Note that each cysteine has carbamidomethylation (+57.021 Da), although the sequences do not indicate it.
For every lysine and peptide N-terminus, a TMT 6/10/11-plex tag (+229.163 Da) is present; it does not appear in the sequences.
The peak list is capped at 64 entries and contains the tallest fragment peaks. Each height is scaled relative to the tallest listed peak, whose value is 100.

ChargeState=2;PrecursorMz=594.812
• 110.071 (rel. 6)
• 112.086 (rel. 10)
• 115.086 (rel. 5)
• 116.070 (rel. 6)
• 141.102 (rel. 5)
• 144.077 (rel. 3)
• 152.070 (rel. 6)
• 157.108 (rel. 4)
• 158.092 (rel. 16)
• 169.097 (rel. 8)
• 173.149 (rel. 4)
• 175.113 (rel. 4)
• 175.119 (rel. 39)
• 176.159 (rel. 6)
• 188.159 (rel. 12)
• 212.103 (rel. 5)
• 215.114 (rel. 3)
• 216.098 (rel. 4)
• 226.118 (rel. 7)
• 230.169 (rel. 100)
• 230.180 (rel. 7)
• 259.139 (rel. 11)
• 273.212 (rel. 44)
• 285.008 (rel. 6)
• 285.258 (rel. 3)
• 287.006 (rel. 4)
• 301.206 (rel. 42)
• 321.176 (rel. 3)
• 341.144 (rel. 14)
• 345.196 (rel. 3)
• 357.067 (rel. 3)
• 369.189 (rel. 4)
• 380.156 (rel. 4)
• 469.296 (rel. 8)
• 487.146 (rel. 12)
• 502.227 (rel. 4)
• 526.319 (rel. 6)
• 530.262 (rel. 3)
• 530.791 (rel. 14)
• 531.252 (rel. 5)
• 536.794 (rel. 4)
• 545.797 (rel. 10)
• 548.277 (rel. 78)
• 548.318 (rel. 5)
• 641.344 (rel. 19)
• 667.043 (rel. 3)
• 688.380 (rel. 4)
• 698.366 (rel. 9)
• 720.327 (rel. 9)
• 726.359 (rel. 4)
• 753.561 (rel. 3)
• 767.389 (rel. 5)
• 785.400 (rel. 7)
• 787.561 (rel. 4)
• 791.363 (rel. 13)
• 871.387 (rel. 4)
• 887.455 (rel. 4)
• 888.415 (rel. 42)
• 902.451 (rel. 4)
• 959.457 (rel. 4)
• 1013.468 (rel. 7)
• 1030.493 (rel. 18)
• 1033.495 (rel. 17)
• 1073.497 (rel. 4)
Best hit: APAGDGSQTR (prob. 0.99)
Modified residues: only the fixed ones; Intensity explained: 70%; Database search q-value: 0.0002; Order not fixed by the main ion series: Q8-T9
Ion assignments:
m/z 175.119: y1
m/z 548.277: y5
m/z 720.327: y7
m/z 791.363: y8
m/z 888.415: y9
m/z 301.206: b1
m/z 469.296: b3
m/z 526.319: b4
m/z 641.344: b5
m/z 698.366: b6
m/z 785.400: b7
m/z 157.108: y1-18
m/z 158.092: y1-17
m/z 259.139: y2-17
m/z 530.262: y5-18
m/z 531.252: y5-17
m/z 871.387: y9-17
m/z 767.389: b7-18
m/z 273.212: a1
m/z 141.102: int. PA-28
m/z 169.097: int. PA
m/z 216.098: int. SQ
m/z 226.118: int. PAG
m/z 341.144: int. PAGD
m/z 112.086: imm R-17
m/z 230.169: intact tag

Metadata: Biological source: Homo sapiens. Cell lysates digested, labelled with tandem mass tags, phosphopeptides enriched by immobilized metal affinity chromatography (stepwise elution fractions); LC-MS/MS on a Q Exactive with MS2-based TMT quantitation. The peptides come from proteins digested with trypsin. Run on Q Exactive.